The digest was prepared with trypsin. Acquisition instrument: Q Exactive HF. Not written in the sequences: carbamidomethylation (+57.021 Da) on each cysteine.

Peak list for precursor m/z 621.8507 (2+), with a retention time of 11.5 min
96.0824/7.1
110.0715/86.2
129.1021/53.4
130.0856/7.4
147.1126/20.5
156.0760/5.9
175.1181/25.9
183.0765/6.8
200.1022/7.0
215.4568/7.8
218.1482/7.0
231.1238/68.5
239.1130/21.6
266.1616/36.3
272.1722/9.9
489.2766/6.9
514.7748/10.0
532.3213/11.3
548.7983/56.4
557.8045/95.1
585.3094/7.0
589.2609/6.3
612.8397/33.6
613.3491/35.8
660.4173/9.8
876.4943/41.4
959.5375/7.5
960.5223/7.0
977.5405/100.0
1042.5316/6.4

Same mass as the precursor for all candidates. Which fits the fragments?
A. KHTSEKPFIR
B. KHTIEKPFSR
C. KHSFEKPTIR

KHTSEKPFIR (A). Ion types: b and y; matched: 8 for A, 6 for B and 5 for C.

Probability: 99%
Matched peaks: 110.0715 (H immonium); 175.1181 (y1); 239.1130 (internal-HT); 266.1616 (b2); 489.2766 (y8++); 532.3213 (y4); 548.7983 (y9-H2O++); 557.8045 (y9++); 612.8397 (prec-H2O++); 660.4173 (y5); 876.4943 (y7); 959.5375 (y8-H2O); 960.5223 (y8-NH3); 977.5405 (y8)